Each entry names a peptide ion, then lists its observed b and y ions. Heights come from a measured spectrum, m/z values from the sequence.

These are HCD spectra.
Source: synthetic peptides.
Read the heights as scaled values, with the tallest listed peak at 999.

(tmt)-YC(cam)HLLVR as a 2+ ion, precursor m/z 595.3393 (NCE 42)
moz=175.119; rel=999; ion=y1
moz=274.187; rel=120; ion=y2
moz=387.271; rel=120; ion=y3
moz=393.234; rel=210; ion=b1
moz=399.226; rel=20; ion=y6++
moz=402.207; rel=290; ion=b4++
moz=458.749; rel=70; ion=b5++
moz=500.355; rel=110; ion=y4
moz=553.264; rel=500; ion=b2
moz=637.414; rel=130; ion=y5
moz=690.323; rel=729; ion=b3
moz=797.445; rel=130; ion=y6
moz=803.407; rel=230; ion=b4
moz=916.491; rel=90; ion=b5

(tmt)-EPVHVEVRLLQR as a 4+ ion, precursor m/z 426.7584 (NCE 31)
moz=175.119; rel=100; ion=y1
moz=303.178; rel=40; ion=y2
moz=346.700; rel=220; ion=b4++
moz=359.213; rel=420; ion=b1
moz=383.900; rel=430; ion=y9+++
moz=392.563; rel=30; ion=b8+++
moz=392.761; rel=360; ion=y6++
moz=396.234; rel=40; ion=b5++
moz=416.262; rel=60; ion=y3
moz=449.274; rel=70; ion=y11+++
moz=456.266; rel=280; ion=b2
moz=457.283; rel=380; ion=y7++
moz=460.756; rel=70; ion=b6++
moz=467.952; rel=10; ion=b10+++
moz=506.817; rel=999; ion=y8++
moz=510.290; rel=20; ion=b7++
moz=510.638; rel=20; ion=b11+++
moz=529.346; rel=70; ion=y4
moz=555.334; rel=679; ion=b3
moz=575.346; rel=619; ion=y9++
moz=624.880; rel=50; ion=y10++
moz=673.407; rel=50; ion=y11++
moz=692.393; rel=30; ion=b4

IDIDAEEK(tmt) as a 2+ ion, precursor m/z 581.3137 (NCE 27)
moz=229.118; rel=729; ion=b2
moz=342.202; rel=130; ion=b3
moz=353.203; rel=50; ion=y4++
moz=376.276; rel=689; ion=y1
moz=410.716; rel=40; ion=y5++
moz=457.229; rel=270; ion=b4
moz=467.258; rel=340; ion=y6++
moz=505.318; rel=969; ion=y2
moz=528.266; rel=100; ion=b5
moz=634.361; rel=999; ion=y3
moz=657.309; rel=100; ion=b6
moz=705.398; rel=719; ion=y4
moz=820.425; rel=939; ion=y5
moz=933.509; rel=160; ion=y6
moz=1048.536; rel=130; ion=y7

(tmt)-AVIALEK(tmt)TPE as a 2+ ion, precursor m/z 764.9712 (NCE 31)
moz=245.113; rel=70; ion=y2
moz=301.207; rel=190; ion=b1
moz=346.161; rel=20; ion=y3
moz=400.276; rel=270; ion=b2
moz=513.360; rel=190; ion=b3
moz=584.397; rel=150; ion=b4
moz=592.394; rel=280; ion=b7++
moz=642.918; rel=999; ion=b8++
moz=691.445; rel=10; ion=b9++
moz=697.481; rel=90; ion=b5
moz=703.419; rel=110; ion=y4
moz=826.524; rel=80; ion=b6
moz=832.461; rel=80; ion=y5
moz=945.545; rel=60; ion=y6
moz=1016.583; rel=110; ion=y7
moz=1129.667; rel=80; ion=y8
moz=1183.781; rel=10; ion=b7
moz=1228.735; rel=40; ion=y9
moz=1284.829; rel=10; ion=b8

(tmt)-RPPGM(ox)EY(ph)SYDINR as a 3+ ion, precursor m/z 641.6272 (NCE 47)
moz=175.119; rel=819; ion=y1
moz=193.639; rel=50; ion=b1++
moz=242.166; rel=70; ion=b2++
moz=289.162; rel=230; ion=y2
moz=290.692; rel=40; ion=b3++
moz=319.203; rel=180; ion=b4++
moz=386.271; rel=300; ion=b1
moz=402.246; rel=999; ion=y3
moz=457.242; rel=50; ion=b6++
moz=517.273; rel=230; ion=y4
moz=580.377; rel=20; ion=b3
moz=637.398; rel=40; ion=b4
moz=680.336; rel=170; ion=y5
moz=767.368; rel=210; ion=y6
moz=1010.398; rel=40; ion=y7

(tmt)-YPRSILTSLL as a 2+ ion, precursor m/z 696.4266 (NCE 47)
moz=132.102; rel=140; ion=y1
moz=245.186; rel=140; ion=y2
moz=393.234; rel=999; ion=b1
moz=423.755; rel=130; ion=b5++
moz=480.297; rel=120; ion=b6++
moz=490.286; rel=60; ion=b2
moz=530.821; rel=90; ion=b7++
moz=574.337; rel=90; ion=b8++
moz=646.387; rel=60; ion=b3
moz=733.419; rel=70; ion=b4
moz=846.503; rel=80; ion=b5
moz=959.588; rel=30; ion=b6
moz=999.620; rel=130; ion=y9
moz=1060.635; rel=40; ion=b7
moz=1147.667; rel=30; ion=b8